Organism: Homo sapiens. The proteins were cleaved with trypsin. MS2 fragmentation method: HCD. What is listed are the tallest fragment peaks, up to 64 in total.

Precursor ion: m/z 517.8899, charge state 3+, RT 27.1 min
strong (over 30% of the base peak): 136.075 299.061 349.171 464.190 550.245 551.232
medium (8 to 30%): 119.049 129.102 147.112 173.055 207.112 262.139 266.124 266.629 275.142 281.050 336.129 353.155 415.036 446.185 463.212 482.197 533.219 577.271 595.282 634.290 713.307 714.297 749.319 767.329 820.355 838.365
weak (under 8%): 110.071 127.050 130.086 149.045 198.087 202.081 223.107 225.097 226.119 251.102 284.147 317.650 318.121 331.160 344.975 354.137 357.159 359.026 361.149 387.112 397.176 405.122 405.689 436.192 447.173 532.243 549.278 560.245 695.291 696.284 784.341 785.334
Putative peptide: ESHQIGDAYSNSDK selected as M+1, probability 0.75 / ESHQIGDAYSN(+0.98)SDK, probability 0.15
From protein: Fin bud initiation factor homolog (FIBIN, Q8TAL6)
Residues: 122-135
Species: Homo sapiens
Observed mass: 1550.648 Da (M+1 peak)
Peak annotations for the leading candidate: 110.071 = immonium H, 129.102 = y1-H2O+, 130.086 = y1-NH3+, 136.075 = immonium Y, 147.112 = y1+, 173.055 = int(GD), 202.081 = int(SN), 223.107 = y4-H2O++, 225.097 = int(SH), 251.102 = int(YS), 262.139 = y2+, 266.124 = int(HQ), 317.650 = b6-H2O++, 331.160 = y3-H2O+, 336.129 = b3-H2O+, 349.171 = y3+, 353.155 = int(SHQ), 354.137 = b3+, 357.159 = y6++, 446.185 = y4-NH3+, 463.212 = y4+, 464.190 = b4-H2O+, 482.197 = b4+, 533.219 = y5-NH3+, 550.245 = y5+, 577.271 = b5-H2O+, 595.282 = b5+, 634.290 = b6-H2O+, 695.291 = y6-H2O+, 696.284 = y6-NH3+, 713.307 = y6+, 749.319 = b7-H2O+, 767.329 = b7+, 784.341 = y7+, 820.355 = b8-H2O+, 838.365 = b8+